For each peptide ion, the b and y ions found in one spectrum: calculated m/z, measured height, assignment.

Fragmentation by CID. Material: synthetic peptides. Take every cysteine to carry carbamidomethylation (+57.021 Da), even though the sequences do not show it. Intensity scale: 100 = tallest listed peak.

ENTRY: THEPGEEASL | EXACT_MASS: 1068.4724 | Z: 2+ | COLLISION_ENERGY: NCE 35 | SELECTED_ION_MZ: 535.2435
469.696   100 [b9++], 851.353   51 [b8], 219.134   27 [y2], 938.385   18 [b9], 426.180   18 [b8++], 780.316   18 [b7],
651.273   15 [b6], 368.156   14 [b3], 702.330   12 [y7], 419.214   8 [y4], 290.171   4 [y3], 390.662   2 [b7++],
239.114   2 [b2], 465.209   2 [b4], 522.231   2 [b5], 831.373   1 [y8], 605.278   1 [y6], 261.619   1 [b5++]
END

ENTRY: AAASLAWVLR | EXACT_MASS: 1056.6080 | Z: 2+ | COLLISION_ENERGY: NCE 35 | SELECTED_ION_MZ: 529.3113
644.388   100 [y5], 573.351   84 [y4], 883.504   53 [b9], 485.272   39 [b6], 414.235   34 [b5], 288.203   31 [y2],
175.119   29 [y1], 387.271   27 [y3], 458.274   24 [y8++], 844.504   19 [y7], 770.420   17 [b8], 757.472   16 [y6],
671.351   15 [b7], 915.541   14 [y8], 301.151   6 [b4], 214.119   4 [b3], 379.240   2 [y6++], 322.698   1 [y5++],
986.578   1 [y9]
END

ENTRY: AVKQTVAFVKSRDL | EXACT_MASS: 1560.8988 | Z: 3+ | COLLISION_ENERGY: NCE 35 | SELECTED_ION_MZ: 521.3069
696.404   100 [y12++], 632.356   90 [y11++], 568.327   51 [y10++], 490.262   40 [y4], 618.357   40 [y5], 427.266   22 [b4],
432.751   16 [y7++], 717.425   16 [y6], 468.269   15 [y8++], 845.488   10 [b8], 698.420   10 [b7], 359.216   8 [y6++],
864.494   8 [y7], 309.682   7 [y5++], 935.531   7 [y8], 944.556   6 [b9], 627.382   5 [b6], 528.314   4 [b5],
745.938   4 [y13++], 171.113   4 [b2], 715.909   3 [b13++], 403.230   3 [y3], 423.248   3 [b8++], 299.208   3 [b3],
658.396   2 [b12++], 1034.599   2 [y9], 247.129   1 [y2], 314.195   1 [b6++], 349.713   1 [b7++], 580.345   1 [b11++],
1135.647   1 [y10], 1263.706   1 [y11], 264.661   1 [b5++], 202.119   1 [y3++], 214.137   1 [b4++]
END

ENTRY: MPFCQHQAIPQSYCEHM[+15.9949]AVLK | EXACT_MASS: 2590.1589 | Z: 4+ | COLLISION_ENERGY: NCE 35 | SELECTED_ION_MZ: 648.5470
739.842   100 [y12++], 820.713   63 [y20+++], 788.362   29 [y19+++], 557.252   28 [b9++], 493.564   25 [y12+++], 500.710   23 [b8++],
831.903   14 [y14++], 465.191   12 [b7++], 815.692   9 [b20+++], 796.384   8 [y13++], 801.317   6 [b6], 1113.497   5 [b9],
627.286   4 [y10++], 714.397   3 [y6], 583.770   3 [y9++], 1000.413   2 [b8], 777.997   2 [b19+++], 691.316   2 [y11++],
744.974   2 [b18+++], 895.932   2 [y15++], 376.169   2 [b3], 577.338   2 [y5], 1003.470   2 [y8], 713.324   2 [b12++],
597.624   2 [y15+++], 1166.492   2 [b19++], 1166.533   2 [y9], 843.439   2 [y7], 536.200   1 [b4], 721.295   1 [b17+++],
1253.565   1 [y10], 964.461   1 [y16++], 229.101   1 [b2], 357.702   1 [y6++], 401.162   1 [b6++], 794.855   1 [b13++],
502.239   1 [y8++], 430.302   1 [y4], 260.197   1 [y2], 939.392   1 [b15++], 664.258   1 [b5], 359.265   1 [y3],
531.258   1 [y13+++], 422.223   1 [y7++], 672.283   1 [b16+++], 461.213   1 [y11+++], 874.871   1 [b14++], 389.516   1 [y9+++],
1108.506   1 [y18++], 1028.491   1 [y17++], 1081.439   1 [b17++], 554.937   1 [y14+++], 1210.550   1 [b10], 1478.677   1 [y12],
929.376   1 [b7], 289.173   1 [y5++], 238.804   1 [y6+++], 1381.624   1 [y11]
END

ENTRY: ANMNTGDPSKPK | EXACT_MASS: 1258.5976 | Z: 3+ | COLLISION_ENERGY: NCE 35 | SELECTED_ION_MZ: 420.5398
537.766   100 [y10++], 415.224   67 [y8++], 472.246   25 [y9++], 278.676   18 [y5++], 186.087   17 [b2], 594.788   16 [y11++],
364.701   15 [y7++], 556.345   12 [y5], 508.727   8 [b10++], 532.218   8 [b5], 557.253   6 [b11++], 336.190   6 [y6++],
317.128   5 [b3], 244.166   5 [y2], 459.293   5 [y4], 431.171   3 [b4], 704.267   3 [b7], 372.261   3 [y3],
147.113   2 [y1], 589.240   1 [b6], 671.372   1 [y6], 728.394   1 [y7], 829.441   1 [y8], 1016.447   1 [b10],
801.320   1 [b8], 122.586   1 [y2++], 943.484   1 [y9]
END

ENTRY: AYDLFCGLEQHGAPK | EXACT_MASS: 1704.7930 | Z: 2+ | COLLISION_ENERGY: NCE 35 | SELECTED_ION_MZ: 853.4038
1096.520   100 [y10], 1462.642   91 [b13], 936.490   78 [y9], 678.840   57 [y12++], 1243.589   56 [y11], 736.354   45 [y13++],
766.384   43 [y7], 350.135   29 [b3], 1334.583   27 [b11], 637.342   21 [y6], 622.298   21 [y11++], 509.283   19 [y5],
372.224   18 [y4], 1391.605   14 [b12], 879.468   13 [y8], 610.287   13 [b5], 1069.466   12 [b9], 940.423   10 [b8],
1197.525   8 [b10], 548.764   8 [y10++], 770.318   8 [b6], 463.219   8 [b4], 244.166   7 [y2], 827.339   6 [b7],
1471.700   5 [y13], 1356.673   5 [y12], 315.203   5 [y3], 817.885   4 [y14++], 780.351   4 [b14++], 731.825   3 [b13++],
696.306   2 [b12++], 468.749   1 [y9++], 1559.695   1 [b14], 440.238   1 [y8++]
END

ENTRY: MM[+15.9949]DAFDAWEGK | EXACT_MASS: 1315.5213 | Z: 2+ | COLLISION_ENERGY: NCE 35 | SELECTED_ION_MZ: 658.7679
1038.453   100 [y9], 852.389   56 [y7], 705.320   35 [y6], 590.293   27 [y5], 593.248   27 [y10++], 923.426   22 [y8],
519.256   20 [y4], 465.147   18 [b4], 394.110   16 [b3], 279.083   15 [b2], 727.243   14 [b6], 612.216   13 [b5],
1113.402   11 [b9], 333.177   9 [y3], 984.359   8 [b8], 1185.488   7 [y10], 798.280   6 [b7], 204.134   5 [y2],
1170.423   3 [b10], 426.698   3 [y7++], 353.164   2 [y6++], 462.217   2 [y8++]
END

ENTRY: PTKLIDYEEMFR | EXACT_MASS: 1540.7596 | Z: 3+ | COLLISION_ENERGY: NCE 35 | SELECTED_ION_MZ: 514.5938
582.270   100 [y4], 722.861   49 [y11++], 453.228   45 [y3], 711.313   42 [y5], 322.187   28 [y2], 416.234   25 [b7++],
874.376   23 [y6], 334.703   22 [b6++], 668.398   20 [b6], 480.755   17 [b8++], 672.337   15 [y10++], 553.371   13 [b5],
175.119   12 [y1], 545.277   12 [b9++], 495.205   11 [y7++], 831.461   10 [b7], 440.287   10 [b4], 989.403   8 [y7],
327.203   6 [b3], 960.504   5 [b8], 277.189   5 [b5++], 610.797   4 [b10++], 199.108   3 [b2], 227.118   2 [y3++],
1102.487   2 [y8], 1215.571   2 [y9], 608.289   2 [y9++], 684.331   2 [b11++], 1089.546   1 [b9], 356.160   1 [y5++],
164.105   1 [b3++], 1220.587   1 [b10]
END

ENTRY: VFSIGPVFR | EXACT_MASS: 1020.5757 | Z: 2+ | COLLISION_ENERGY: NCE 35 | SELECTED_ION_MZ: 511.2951
775.446   100 [y7], 575.330   63 [y5], 247.144   30 [b2], 518.309   24 [y4], 688.414   14 [y6], 334.176   10 [b3],
447.260   9 [b4], 504.282   6 [b5], 461.761   5 [y8++], 388.227   4 [y7++], 322.187   3 [y2], 922.515   2 [y8],
847.471   1 [b8], 700.403   1 [b7], 175.119   1 [y1], 421.256   1 [y3], 259.658   1 [y4++], 288.169   1 [y5++],
601.334   1 [b6], 344.711   1 [y6++]
END

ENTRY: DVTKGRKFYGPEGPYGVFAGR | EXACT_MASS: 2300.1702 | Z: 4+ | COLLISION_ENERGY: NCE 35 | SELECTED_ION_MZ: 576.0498
450.246   100 [y4], 876.939   64 [b16++], 926.473   45 [b17++], 565.954   32 [b15+++], 690.686   30 [b19+++], 667.007   28 [b18+++],
606.336   27 [y6], 848.428   24 [b15++], 303.178   24 [y3], 584.962   22 [b16+++], 718.370   21 [b13++], 549.314   21 [y5],
511.600   18 [b14+++], 548.301   17 [b9++], 433.730   15 [y8++], 225.627   13 [y4++], 769.399   12 [y7], 689.859   10 [b12++],
657.368   10 [b6], 232.140   7 [y2], 462.240   6 [y9++], 685.330   5 [y13++], 600.978   5 [y16+++], 709.693   5 [b20+++],
619.985   5 [y17+++], 215.103   5 [b2], 696.366   4 [y19+++], 275.161   4 [y5++], 662.683   4 [y18+++], 479.249   3 [b13+++],
175.119   2 [y1], 729.388   2 [y20+++], 501.267   2 [b5], 417.228   2 [b11+++], 625.338   2 [b11++], 758.865   2 [y14++],
460.242   1 [b12+++], 766.896   1 [b14++], 785.463   1 [b7], 316.150   1 [b3], 444.245   1 [b4], 866.452   1 [y8],
929.473   1 [y17++], 385.203   1 [y7++], 311.515   1 [b8+++], 923.473   1 [y9], 329.188   1 [b6++], 603.799   1 [y12++],
251.137   1 [b5++], 365.870   1 [b9+++], 1000.007   1 [b18++], 393.235   1 [b7++], 222.626   1 [b4++], 993.521   1 [y18++],
932.531   1 [b8], 1052.516   1 [y10], 1095.595   1 [b9], 1152.616   1 [b10]
END

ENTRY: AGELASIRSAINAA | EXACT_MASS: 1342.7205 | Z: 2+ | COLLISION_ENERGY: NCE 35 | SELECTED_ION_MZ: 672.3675
627.844   100 [b13++], 592.325   47 [b12++], 1069.600   41 [b11], 956.516   32 [b10], 902.505   19 [y9], 702.389   15 [y7],
798.447   14 [b8], 388.219   10 [y4], 885.479   9 [b9], 535.304   9 [b11++], 973.543   8 [y10], 275.135   8 [y3],
442.230   8 [b5], 371.193   7 [b4], 815.473   6 [y8], 636.849   6 [y13++], 546.288   5 [y6], 642.346   5 [b7],
529.262   4 [b6], 258.108   3 [b3], 1183.643   3 [b12], 543.817   3 [y11++], 459.256   2 [y5], 608.338   2 [y12++],
1086.627   2 [y11], 478.762   2 [b10++], 443.243   1 [b9++], 487.275   1 [y10++], 408.240   1 [y8++], 1254.680   1 [b13]
END